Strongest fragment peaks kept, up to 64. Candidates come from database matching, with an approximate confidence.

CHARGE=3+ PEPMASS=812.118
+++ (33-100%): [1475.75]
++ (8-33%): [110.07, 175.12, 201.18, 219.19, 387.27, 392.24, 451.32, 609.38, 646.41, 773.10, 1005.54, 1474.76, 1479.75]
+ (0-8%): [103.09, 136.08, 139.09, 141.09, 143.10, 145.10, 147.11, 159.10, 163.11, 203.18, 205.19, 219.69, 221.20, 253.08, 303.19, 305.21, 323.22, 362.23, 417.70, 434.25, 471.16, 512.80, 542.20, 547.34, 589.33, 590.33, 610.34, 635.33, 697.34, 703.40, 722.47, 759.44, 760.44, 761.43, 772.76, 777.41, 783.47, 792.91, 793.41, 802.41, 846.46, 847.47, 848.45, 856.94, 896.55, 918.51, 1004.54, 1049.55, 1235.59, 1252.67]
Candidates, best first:
* (itraq8)-EIVHIQTGQCGNQIGTK(itraq8): confident, 99%
Monoisotopic mass: 2433.3260 Da | Intensity explained: 23% | Order not fixed by the main ion series: T7-G8, Q9-N12, G15-T16
Fragment matches: 110.07 [Imm-H]; 392.24 [b4++]; 609.38 [y3+]; 646.41 [b3+]; 451.32 [y1+]; 783.47 [b4+]; 512.80 [b6++]; 547.34 [b2+]; 722.47 [y4+]; 793.41 [b12++ M+1]; 434.25 [b1+]; 1252.67 [y9+]; 856.94 [b13++]; 792.91 [b12++]; 896.55 [b5+]

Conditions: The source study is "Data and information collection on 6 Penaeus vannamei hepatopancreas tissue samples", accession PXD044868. This sample is of Penaeus vannamei origin. The sample: material: hepatopancreas; treatment: white spot syndrome virus infection; time: 12 h post infection. Proteolysis: trypsin. The instrument was Q Exactive HF.